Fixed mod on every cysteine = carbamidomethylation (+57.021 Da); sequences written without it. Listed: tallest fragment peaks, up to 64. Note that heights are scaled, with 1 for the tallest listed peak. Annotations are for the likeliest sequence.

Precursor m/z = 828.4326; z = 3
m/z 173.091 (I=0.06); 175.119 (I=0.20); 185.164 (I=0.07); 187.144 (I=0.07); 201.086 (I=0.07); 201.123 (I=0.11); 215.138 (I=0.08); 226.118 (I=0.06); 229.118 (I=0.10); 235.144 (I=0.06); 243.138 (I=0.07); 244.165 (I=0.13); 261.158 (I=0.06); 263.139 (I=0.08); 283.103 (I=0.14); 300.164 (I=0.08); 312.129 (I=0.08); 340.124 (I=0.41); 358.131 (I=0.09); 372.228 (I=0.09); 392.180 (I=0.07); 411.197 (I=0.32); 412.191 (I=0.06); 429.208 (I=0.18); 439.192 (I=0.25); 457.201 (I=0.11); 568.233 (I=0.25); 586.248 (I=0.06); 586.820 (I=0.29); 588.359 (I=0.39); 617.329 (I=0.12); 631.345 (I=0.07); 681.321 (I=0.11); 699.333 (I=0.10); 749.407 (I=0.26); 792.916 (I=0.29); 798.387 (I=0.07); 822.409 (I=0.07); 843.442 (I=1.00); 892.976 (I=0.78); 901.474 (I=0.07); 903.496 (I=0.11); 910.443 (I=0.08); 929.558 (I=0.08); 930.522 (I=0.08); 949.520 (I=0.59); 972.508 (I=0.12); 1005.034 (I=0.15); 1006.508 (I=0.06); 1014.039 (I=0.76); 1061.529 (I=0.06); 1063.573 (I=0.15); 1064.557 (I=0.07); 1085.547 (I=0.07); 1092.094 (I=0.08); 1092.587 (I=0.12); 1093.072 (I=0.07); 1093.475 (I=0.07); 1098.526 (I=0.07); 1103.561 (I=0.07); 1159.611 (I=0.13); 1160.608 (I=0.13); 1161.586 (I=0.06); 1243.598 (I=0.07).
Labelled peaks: [(175.12, "y1"), (201.12, "internal-VT"), (229.12, "internal-VE"), (283.10, "b4-H2O"), (340.12, "b5-H2O"), (358.13, "b5"), (429.21, "a6"), (439.19, "b6-H2O"), (457.20, "b6"), (568.23, "b7-H2O"), (586.25, "b7"), (586.82, "y11++"), (588.36, "y5"), (681.32, "b8-H2O"), (699.33, "b8"), (749.41, "y14++"), (792.92, "y15++"), (798.39, "b9"), (843.44, "y16++"), (892.98, "y17++"), (929.56, "y8"), (949.52, "y18++"), (1005.03, "y19-H2O++"), (1014.04, "y19++"), (1063.57, "y20++"), (1092.09, "y21++"), (1092.59, "y21++ M+1")]
Putative peptide: EGGGGVELVTSPLDAGDILDGVTRR (confident, 99%)
Chemical formula: C104H175N31O39
Theoretical neutral mass: 2482.2663 Da
Precursor error: +3.9 ppm
From protein: Branched-chain-amino-acid aminotransferase (BCAT3, D8LT77)
Protein positions: 331-355
Species: Ectocarpus siliculosus
Neutral mass: 2482.276 Da
Residues the ladder does not order: E1-G4, P12-D14, A15-D17, I18-D20, G21-R24

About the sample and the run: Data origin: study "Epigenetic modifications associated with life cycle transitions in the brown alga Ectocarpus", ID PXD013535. The sample under study is from Ectocarpus siliculosus. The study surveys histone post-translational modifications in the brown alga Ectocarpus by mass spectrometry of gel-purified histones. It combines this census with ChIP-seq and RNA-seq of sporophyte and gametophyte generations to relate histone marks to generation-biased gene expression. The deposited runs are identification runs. The peptides result from digestion with trypsin. The mass spectrometer used was Q Exactive HF-X, with HCD as the fragmentation method.